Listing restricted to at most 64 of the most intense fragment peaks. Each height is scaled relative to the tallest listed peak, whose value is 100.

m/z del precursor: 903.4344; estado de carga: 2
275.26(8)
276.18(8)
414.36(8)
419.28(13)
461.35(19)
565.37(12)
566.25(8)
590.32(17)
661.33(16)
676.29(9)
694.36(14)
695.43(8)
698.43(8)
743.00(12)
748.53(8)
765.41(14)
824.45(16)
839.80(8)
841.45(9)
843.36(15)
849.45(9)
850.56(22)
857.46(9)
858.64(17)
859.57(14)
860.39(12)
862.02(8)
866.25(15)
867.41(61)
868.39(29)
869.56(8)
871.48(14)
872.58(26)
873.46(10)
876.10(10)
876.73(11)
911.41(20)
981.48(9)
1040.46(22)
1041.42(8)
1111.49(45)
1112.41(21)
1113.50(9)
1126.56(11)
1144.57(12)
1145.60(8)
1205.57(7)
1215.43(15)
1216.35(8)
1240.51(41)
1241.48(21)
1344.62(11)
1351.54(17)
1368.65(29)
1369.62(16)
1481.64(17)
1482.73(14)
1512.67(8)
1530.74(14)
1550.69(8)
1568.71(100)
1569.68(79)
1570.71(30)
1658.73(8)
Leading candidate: HVSIQEAESYAESVGAK via the M+1 peak
Certainty: 90%
Modified residues: none
Molecular formula: C77H121N21O29
Matched intensity: 64%
Species: Homo sapiens
Identified fragments:
y3: 275.26
b4-H2O: 419.28
y5: 461.35
b5: 565.37
y6: 590.32
y7: 661.33
b6-H2O: 676.29
b6: 694.36
b6 13C: 695.43
b7: 765.41
y8: 824.45
y9: 911.41
b9: 981.48
y10: 1040.46
y10 13C: 1041.42
y11: 1111.49
y11 13C: 1112.41
b10-H2O: 1126.56
b10: 1144.57
b10 13C: 1145.60
b11: 1215.43
b11 13C: 1216.35
y12: 1240.51
y12 13C: 1241.48
b12: 1344.62
y13-NH3: 1351.54
y13: 1368.65
y13 13C: 1369.62
y14: 1481.64
y14 13C: 1482.73
b14-H2O: 1512.67
b14: 1530.74
y15-H2O: 1550.69
y15: 1568.71
y15 13C: 1569.68
b16: 1658.73

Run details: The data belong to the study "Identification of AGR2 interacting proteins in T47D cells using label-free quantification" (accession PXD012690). The sample was sourced from Homo sapiens. Sample conditions: strain: T47D; material: cell lysate pull-down eluate; medium: DMEM high glucose with 10% fetal bovine serum. Proteins were subjected to digestion with trypsin. Tandem mass spectra were obtained on LTQ Orbitrap Velos by means of CID fragmentation. Low-resolution MS/MS; allow 0.5 m/z on fragment masses.